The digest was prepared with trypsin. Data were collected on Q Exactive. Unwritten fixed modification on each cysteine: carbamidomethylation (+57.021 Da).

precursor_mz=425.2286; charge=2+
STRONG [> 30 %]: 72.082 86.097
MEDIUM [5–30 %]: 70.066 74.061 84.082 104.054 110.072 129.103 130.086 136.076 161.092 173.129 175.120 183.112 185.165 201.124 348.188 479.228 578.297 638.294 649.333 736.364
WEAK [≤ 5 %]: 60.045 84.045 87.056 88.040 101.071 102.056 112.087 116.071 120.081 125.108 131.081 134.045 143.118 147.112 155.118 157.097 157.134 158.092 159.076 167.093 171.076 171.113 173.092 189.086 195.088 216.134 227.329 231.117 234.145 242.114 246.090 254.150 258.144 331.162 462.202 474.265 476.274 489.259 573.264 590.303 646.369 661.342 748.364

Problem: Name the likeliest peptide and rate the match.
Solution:
1) LSAVMNSK	very high

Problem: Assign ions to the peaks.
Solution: imm. S = 60.045, imm. V = 72.082, imm. K-17 = 84.082, imm. L/I = 86.097, imm. N = 87.056, imm. M = 104.054, y_1-18 = 129.103, y_1-17 = 130.086, SA-28 internal = 131.081, AV-28 internal = 143.118, y_1 = 147.112, SA internal = 159.076, AV internal = 171.113, a_2 = 173.129, b_2-18 = 183.112, b_2 = 201.124, y_2-18 = 216.134, VM internal = 231.117, y_2 = 234.145, MN internal = 246.090, b_3-18 = 254.150, SAV internal = 258.144, y_3-17 = 331.162, y_3 = 348.188, y_4-17 = 462.202, y_4 = 479.228, y_5 = 578.297, y_6 = 649.333, y_7 = 736.364

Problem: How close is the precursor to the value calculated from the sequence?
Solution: Since the calculated m/z is 425.2286, the error works out to +0.1 ppm.

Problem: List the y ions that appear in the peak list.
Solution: y1, y2, y3, y4, y5, y6 and y7.

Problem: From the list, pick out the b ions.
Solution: b2.